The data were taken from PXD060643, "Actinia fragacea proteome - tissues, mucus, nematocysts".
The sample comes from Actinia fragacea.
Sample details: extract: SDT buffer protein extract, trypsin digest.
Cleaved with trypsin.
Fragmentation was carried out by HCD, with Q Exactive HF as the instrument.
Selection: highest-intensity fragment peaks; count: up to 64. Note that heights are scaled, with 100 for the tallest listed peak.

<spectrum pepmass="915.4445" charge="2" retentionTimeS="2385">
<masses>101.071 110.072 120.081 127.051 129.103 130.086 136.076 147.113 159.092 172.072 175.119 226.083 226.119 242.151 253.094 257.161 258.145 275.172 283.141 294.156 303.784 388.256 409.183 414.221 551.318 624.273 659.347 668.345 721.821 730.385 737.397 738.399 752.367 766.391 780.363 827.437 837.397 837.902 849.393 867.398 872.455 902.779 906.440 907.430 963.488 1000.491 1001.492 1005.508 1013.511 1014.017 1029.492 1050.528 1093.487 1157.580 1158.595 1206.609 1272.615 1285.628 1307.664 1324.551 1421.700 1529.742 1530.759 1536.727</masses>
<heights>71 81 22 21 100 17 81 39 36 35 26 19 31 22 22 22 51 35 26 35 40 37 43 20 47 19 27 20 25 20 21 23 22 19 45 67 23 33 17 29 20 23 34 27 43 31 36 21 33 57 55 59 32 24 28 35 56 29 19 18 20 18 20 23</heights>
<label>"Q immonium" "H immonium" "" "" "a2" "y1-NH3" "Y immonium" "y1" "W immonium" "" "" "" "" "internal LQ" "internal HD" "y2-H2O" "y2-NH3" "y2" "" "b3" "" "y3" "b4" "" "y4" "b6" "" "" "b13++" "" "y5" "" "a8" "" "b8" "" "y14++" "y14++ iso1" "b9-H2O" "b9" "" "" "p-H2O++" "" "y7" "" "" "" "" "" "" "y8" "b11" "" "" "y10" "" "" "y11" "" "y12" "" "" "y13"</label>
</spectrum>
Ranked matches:
#1 VGHDNTGVSPEWYLQK	99%
Chemical formula: C82H120N22O26
Calculated mass: 1828.8744 Da
Precursor error: +0.0 ppm
Explained intensity: 58%
Bonds covered: 12 of 15
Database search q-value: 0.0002
Protein match: Lipoxygenase homology domain-containing protein 1-like (LOC116308302, A0A6P8J4E4)
Residues: 1243-1258